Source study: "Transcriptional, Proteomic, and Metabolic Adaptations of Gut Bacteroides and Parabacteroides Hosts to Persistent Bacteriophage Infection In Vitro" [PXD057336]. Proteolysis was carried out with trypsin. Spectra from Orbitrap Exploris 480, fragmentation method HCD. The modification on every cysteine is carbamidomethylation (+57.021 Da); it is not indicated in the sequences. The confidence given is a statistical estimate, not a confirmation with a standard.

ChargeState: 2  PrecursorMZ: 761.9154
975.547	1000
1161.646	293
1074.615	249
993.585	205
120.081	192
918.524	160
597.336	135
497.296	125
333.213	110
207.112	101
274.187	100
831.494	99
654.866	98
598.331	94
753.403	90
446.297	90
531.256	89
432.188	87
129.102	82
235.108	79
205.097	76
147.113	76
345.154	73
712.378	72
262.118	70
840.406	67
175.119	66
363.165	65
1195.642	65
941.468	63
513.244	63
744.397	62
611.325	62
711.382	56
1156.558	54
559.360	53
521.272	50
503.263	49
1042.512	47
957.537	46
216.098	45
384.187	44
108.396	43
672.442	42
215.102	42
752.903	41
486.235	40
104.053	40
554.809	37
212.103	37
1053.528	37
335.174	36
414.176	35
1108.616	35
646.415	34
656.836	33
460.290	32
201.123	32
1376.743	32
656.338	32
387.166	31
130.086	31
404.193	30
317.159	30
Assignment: VDISDPSHIVAITR
Match probability: 99%
Chemical formula: C66H111N19O22 | Calculated monoisotopic mass: 1521.8151 Da | Precursor error: +0.7 ppm | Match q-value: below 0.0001 | Measured neutral mass: 1521.816 Da | Order not shown by the fragments: P6-H8, A11-T13
Peak labels: [(175.119, "y1"), (215.102, "b2"), (460.290, "y4"), (497.296, "y9++"), (554.809, "y10++"), (559.360, "y5"), (598.331, "y11++"), (654.866, "y12++"), (672.442, "y6"), (712.378, "y13++"), (752.903, "precursor-H2O++"), (753.403, "precursor-NH3++"), (993.585, "y9"), (1108.616, "y10"), (1195.642, "y11")]
Further peaks fit a co-eluting peptide: FGGTSVGSANSILSVK, 2+, precursor 762.41. Ions: y1 147.113, b2 205.097, b3 262.118, y3 333.213, b4 363.165, y4 446.297, y6 646.415, y8 831.494, y9 918.524, y10 975.547, y11 1074.615, y12 1161.646, y15 1376.743